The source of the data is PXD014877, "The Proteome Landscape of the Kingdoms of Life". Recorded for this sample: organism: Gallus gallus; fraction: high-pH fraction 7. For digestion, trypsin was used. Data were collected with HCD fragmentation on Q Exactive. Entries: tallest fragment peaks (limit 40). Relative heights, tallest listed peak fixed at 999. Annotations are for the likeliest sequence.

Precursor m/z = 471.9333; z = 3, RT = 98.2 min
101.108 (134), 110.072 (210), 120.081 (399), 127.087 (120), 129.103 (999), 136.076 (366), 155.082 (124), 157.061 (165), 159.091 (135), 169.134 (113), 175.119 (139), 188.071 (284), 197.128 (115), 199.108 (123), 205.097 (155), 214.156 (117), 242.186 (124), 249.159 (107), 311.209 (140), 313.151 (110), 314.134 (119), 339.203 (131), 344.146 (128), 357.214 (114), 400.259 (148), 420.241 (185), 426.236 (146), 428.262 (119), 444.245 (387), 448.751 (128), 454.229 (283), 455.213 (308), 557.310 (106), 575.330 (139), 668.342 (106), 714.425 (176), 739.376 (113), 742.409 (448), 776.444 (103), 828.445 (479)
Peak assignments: 136.08 -> imm. Y, 420.24 -> y7^2, 175.12 -> y1, 448.75 -> y8^2, 214.16 -> a2, 557.31 -> b5-H2O
Candidates:
1) QIYIGPPDIK[Carbamidomethyl]GR	0.35